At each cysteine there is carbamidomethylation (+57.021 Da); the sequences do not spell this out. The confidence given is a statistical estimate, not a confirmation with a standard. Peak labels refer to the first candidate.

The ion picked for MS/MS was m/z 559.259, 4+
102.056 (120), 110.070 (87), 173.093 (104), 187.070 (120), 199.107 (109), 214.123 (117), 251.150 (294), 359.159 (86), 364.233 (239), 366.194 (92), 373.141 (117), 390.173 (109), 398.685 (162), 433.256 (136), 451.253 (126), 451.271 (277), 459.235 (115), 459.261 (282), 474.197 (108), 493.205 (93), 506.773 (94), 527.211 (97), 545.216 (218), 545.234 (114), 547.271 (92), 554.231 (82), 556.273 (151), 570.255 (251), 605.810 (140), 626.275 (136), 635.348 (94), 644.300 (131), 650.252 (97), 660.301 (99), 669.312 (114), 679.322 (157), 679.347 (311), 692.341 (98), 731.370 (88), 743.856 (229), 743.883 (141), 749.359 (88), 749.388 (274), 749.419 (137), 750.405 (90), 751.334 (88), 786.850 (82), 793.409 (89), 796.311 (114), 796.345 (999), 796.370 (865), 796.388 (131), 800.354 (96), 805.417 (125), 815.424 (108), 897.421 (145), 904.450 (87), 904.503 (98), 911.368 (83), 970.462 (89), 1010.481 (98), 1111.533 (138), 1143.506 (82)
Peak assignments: y4 = 570.255; y6 = 796.345; y6 2+ = 398.685; y13 2+ = 800.354; b2 = 251.150; b3 = 364.233; b4 = 451.271; b6 = 635.348; b7 = 749.388; b12 2+ = 669.312; y3-NH3 = 390.173; b4-H2O = 433.256; b7-H2O = 731.370; b7-H2O 2+ = 366.194; b12-H2O 2+ = 660.301; immonium E = 102.056; immonium H = 110.070
Interpretation: LHISPSNMTNQNTPEYMEK (fairly high, 90%)
Bond coverage: 8 of 18
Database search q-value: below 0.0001
Protein: Histone deacetylase 2 (HDAC2, Q92769)
Residues: 344-362
Protein's organism: Homo sapiens
Stretches of unproven order: L1-H2, P5-S6, M8-N12, P14-E15, Y16-K19

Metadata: Sample organism: Homo sapiens. Recorded for this sample: material: induced pluripotent stem cells; strain: 32R1-P32. Digestion of the proteins employed trypsin. Instrument = TripleTOF 5600.